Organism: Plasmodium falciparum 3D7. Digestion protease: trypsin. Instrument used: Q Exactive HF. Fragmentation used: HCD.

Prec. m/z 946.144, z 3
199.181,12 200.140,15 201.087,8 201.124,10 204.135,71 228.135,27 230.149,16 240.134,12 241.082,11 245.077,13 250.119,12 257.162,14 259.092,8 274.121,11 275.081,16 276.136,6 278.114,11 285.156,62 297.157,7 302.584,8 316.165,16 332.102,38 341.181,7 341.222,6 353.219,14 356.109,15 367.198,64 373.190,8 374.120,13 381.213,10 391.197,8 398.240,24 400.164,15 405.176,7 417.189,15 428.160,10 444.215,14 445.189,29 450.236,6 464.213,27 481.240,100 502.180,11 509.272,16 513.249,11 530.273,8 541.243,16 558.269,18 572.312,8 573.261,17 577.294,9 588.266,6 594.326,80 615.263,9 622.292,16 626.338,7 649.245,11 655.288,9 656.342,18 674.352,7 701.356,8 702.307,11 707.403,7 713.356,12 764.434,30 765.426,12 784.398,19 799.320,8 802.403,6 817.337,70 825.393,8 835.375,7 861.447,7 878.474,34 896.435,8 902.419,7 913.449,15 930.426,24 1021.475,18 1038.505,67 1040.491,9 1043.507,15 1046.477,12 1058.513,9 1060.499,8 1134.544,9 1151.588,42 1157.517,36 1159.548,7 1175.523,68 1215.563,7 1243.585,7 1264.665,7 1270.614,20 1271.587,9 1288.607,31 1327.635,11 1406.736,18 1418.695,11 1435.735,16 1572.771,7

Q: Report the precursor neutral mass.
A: In daltons, 2835.410, from (m/z − 1.00728) × 3.

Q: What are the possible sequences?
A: ETKPAFGAEEDIIGNLLC[Carbamidomethyl]NGIINYGK (confident, 99%)

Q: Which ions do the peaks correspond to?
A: {"y2 +GK": 204.135, "y3 +Y": 367.198, "y4 +N": 481.240, "y5 +I": 594.326, "y6 +I": 707.403, "y7 +G": 764.434, "y8 +N": 878.474, "y9 +C[Carbamidomethyl]": 1038.505, "y10 +L": 1151.588, "y11 +L": 1264.665, "y13 +GN": 1435.735, "b6": 674.352, "b8 +GA": 802.403, "b10 +EE": 1060.499, "b11 +D": 1175.523, "b11²⁺": 588.266, "b12 +I": 1288.607, "b13²⁺ +I": 701.356, "b15 +GN": 1572.771, "y4-NH3": 464.213, "y5-NH3": 577.294, "y8-NH3": 861.447, "y9-NH3": 1021.475, "b3-H2O": 341.181, "b5-H2O": 509.272, "b6-H2O": 656.342, "b7-H2O": 713.356, "b8-H2O": 784.398, "b9-H2O": 913.449, "b11-H2O": 1157.517, "b12-NH3": 1271.587, "NL-CO internal": 200.140, "AE internal": 201.087, "NL internal": 228.135, "TK internal": 230.149, "EE-H2O internal": 241.082, "ED internal": 245.077, "NY-CO internal": 250.119, "EE internal": 259.092, "LC[Carbamidomethyl] internal": 274.121, "C[Carbamidomethyl]N internal": 275.081, "AFG internal": 276.136, "NY internal": 278.114, "IGN internal": 285.156, "PAF internal": 316.165, "C[Carbamidomethyl]NG internal": 332.102, "EED-H2O internal": 356.109, "PAFG internal": 373.190, "EED internal": 374.120, "INY internal": 391.197, "TKPA internal": 398.240, "FGAE internal": 405.176, "LC[Carbamidomethyl]NG internal": 445.189}

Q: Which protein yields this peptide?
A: Vesicle-fusing ATPase (PF3D7_0303000, O77313), residues 519 to 544.

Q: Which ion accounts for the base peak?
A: The identity of the m/z 481.240 peak is y4: the last 4 residues (NYGK), charge 1+.